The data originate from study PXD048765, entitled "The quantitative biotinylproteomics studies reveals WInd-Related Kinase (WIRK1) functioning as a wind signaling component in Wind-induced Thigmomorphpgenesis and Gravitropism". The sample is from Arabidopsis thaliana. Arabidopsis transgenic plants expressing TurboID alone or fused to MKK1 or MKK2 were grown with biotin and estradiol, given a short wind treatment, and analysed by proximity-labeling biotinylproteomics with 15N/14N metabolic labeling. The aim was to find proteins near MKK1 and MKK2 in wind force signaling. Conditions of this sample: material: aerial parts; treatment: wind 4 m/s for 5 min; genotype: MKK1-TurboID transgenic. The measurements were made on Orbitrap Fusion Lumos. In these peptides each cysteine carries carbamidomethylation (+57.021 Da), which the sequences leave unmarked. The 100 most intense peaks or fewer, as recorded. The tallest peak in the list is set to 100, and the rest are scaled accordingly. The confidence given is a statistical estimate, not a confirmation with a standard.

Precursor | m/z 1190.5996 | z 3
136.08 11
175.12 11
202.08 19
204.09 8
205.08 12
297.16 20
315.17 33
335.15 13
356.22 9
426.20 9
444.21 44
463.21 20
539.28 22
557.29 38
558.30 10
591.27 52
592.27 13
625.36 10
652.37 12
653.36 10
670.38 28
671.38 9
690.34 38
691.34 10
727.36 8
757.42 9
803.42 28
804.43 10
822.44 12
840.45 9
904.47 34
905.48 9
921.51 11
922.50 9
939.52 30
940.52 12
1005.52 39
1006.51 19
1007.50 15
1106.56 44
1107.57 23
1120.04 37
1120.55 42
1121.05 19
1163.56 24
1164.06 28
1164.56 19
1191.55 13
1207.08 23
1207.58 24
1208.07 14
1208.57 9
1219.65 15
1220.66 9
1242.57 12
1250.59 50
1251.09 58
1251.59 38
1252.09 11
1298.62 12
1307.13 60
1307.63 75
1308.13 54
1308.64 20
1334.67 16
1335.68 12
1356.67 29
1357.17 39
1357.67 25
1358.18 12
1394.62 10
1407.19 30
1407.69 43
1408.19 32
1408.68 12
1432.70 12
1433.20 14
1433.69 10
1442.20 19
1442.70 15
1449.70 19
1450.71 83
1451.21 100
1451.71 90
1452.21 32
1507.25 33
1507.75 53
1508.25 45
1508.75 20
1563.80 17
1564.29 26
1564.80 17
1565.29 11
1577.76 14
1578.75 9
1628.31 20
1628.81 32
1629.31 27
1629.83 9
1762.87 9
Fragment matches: y1 at 175.12, b2 at 202.08, b3-18 at 297.16, b3 at 315.17, y2 at 335.15, internal-IEL at 356.22, b4-18 at 426.20, b4 at 444.21, y3 at 463.21, b5-18 at 539.28, b5 at 557.29, b5 M+1 at 558.30, y4 at 591.27, y4 M+1 at 592.27, b6-18 at 652.37, b6-17 at 653.36, b6 at 670.38, b6 M+1 at 671.38, y5 at 690.34, y5 M+1 at 691.34, b7 at 757.42, y6 at 803.42, y6 M+1 at 804.43, b8-18 at 840.45, y7 at 904.47, y7 M+1 at 905.48, b9-18 at 939.52, b9-18 M+1 at 940.52, y8 at 1005.52, y8 M+1 at 1006.51, y17^2+ at 1007.50, y9 at 1106.56, y9 M+1 at 1107.57, y19^2+ at 1120.04, y19^2+ M+1 at 1120.55, y19^2+ M+2 at 1121.05, y20^2+ at 1163.56, y20^2+ M+1 at 1164.06, y20^2+ M+2 at 1164.56, y21^2+ at 1207.08, y21^2+ M+1 at 1207.58, y21^2+ M+2 at 1208.07, y21^2+ M+3 at 1208.57, y10 at 1219.65, y10 M+1 at 1220.66, y22^2+ at 1250.59, y22^2+ M+1 at 1251.09, y22^2+ M+2 at 1251.59, y22^2+ M+3 at 1252.09, y23-17^2+ at 1298.62, y23^2+ at 1307.13, y23^2+ M+1 at 1307.63, y23^2+ M+2 at 1308.13, y23^2+ M+3 at 1308.64, y11 at 1334.67, y11 M+1 at 1335.68, y24^2+ at 1356.67, y24^2+ M+1 at 1357.17, y24^2+ M+2 at 1357.67, y24^2+ M+3 at 1358.18, y25^2+ at 1407.19, y25^2+ M+1 at 1407.69, y25^2+ M+2 at 1408.19, y25^2+ M+3 at 1408.68, y26-17^2+ at 1442.20, y26-17^2+ M+1 at 1442.70, y12 at 1449.70, y26^2+ at 1450.71, y26^2+ M+1 at 1451.21, y26^2+ M+2 at 1451.71, y26^2+ M+3 at 1452.21, y27^2+ at 1507.25, y27^2+ M+1 at 1507.75, y27^2+ M+2 at 1508.25, y27^2+ M+3 at 1508.75, y28^2+ at 1563.80, y28^2+ M+1 at 1564.29, y28^2+ M+2 at 1564.80, y28^2+ M+3 at 1565.29, y13 at 1577.76, y13 M+1 at 1578.75, y29^2+ at 1628.31, y29^2+ M+1 at 1628.81, y29^2+ M+2 at 1629.31, y29^2+ M+3 at 1629.83
Hits:
1) NSIELLSTVLSSSPQHDALQDDLTTTLVQQCR | very high, 99%
Modified residues: only the fixed ones
Formula: C149H249N43O56S
Calculated mass: 3568.7679 Da
Error: +2.5 ppm
Intensity explained: 93%
From protein: TOM1-like protein 1 (TOL1, Q9LFL3)
Observed mass: 3568.777 Da